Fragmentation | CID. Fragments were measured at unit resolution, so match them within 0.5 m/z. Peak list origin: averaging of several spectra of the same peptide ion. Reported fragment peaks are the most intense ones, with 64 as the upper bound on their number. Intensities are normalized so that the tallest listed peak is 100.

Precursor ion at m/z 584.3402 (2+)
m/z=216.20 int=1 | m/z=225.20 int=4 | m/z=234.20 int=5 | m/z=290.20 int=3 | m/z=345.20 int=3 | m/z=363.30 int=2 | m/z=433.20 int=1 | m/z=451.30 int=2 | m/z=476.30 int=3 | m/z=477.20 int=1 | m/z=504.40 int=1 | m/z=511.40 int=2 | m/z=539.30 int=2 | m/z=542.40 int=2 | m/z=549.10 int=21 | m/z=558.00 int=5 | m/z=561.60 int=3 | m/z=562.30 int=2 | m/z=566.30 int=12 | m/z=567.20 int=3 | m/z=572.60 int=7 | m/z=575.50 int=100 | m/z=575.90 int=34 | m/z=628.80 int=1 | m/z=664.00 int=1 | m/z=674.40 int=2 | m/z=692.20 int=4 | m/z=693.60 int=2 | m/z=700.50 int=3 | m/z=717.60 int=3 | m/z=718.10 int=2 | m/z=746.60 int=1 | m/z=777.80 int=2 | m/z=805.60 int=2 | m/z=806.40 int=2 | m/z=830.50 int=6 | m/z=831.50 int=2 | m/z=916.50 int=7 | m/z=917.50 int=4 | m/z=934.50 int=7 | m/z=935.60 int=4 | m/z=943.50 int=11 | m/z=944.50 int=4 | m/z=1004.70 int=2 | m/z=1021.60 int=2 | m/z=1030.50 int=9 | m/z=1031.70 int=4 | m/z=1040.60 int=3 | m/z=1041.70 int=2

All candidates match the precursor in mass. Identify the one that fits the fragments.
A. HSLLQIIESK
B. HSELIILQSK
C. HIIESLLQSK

Candidate A. Count of matched b and y ions: 15 for A, 10 for B and 9 for C.

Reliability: 99%
Annotation: 234.20 y2 +SK, 476.30 y4 +IE, 717.60 y6 +QI, 830.50 y7 +L, 943.50 y8 +L, 1030.50 y9 +S, 225.20 b2 +HS, 805.60 b7, 934.50 b8 +E, 345.20 y3-18, 700.50 y6-17, 916.50 b8-18, 575.50 parent-18(2+), 831.50 y7 M+1, 935.60 b8 M+1, 944.50 y8 M+1, 1031.70 y9 M+1